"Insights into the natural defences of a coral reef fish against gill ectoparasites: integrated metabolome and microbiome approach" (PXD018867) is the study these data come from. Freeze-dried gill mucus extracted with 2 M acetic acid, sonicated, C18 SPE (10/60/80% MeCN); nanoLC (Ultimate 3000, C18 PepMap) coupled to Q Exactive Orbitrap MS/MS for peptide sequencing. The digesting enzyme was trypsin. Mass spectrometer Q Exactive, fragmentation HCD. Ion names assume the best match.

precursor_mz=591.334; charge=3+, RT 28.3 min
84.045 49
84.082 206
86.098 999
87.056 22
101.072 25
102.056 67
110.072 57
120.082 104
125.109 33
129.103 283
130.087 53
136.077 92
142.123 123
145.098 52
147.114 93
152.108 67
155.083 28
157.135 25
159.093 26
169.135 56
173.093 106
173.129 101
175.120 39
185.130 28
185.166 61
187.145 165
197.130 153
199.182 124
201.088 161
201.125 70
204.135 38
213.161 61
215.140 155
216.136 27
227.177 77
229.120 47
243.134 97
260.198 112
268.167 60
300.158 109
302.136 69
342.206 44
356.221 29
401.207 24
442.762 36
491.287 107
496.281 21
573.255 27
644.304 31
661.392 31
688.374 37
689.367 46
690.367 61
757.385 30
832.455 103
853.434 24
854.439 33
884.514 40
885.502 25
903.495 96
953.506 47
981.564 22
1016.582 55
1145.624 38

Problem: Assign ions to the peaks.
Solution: 147.11: y1 +K | 260.20: y2 +L | 661.39: y6 | 832.46: y8 +GN | 903.50: y9 +A | 1016.58: y10 +L | 1145.62: y11 +E | 215.14: b2 +LT | 129.10: y1-H2O | 130.09: y1-NH3 | 197.13: b2-H2O | 268.17: b3-H2O | 496.28: b5-H2O | 187.15: a2 | 145.10: internal-TA-CO | 155.08: internal-TA-H2O | 157.14: internal-LA-CO | 173.09: internal-TA | 185.13: internal-LA | 185.17: internal-VL-CO | 201.09: internal-AE | 201.13: internal-EV-CO | 213.16: internal-VL | 216.14: internal-SK | 229.12: internal-EV | 243.13: internal-LE | 300.16: internal-AEV | 302.14: internal-TAE | 342.21: internal-EVL | 356.22: internal-LEL | 401.21: internal-TAEV | 84.05: imm(E-H2O) | 84.08: imm(K-NH3) | 86.10: imm(L/I) | 87.06: imm(N) | 102.06: imm(E)

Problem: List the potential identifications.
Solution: LTAEVLELAGNASKDLK
Chance of being right: 99%

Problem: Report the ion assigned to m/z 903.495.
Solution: That's y9 at m/z 903.495, in other words the last 9 residues (AGNASKDLK), charge 1+.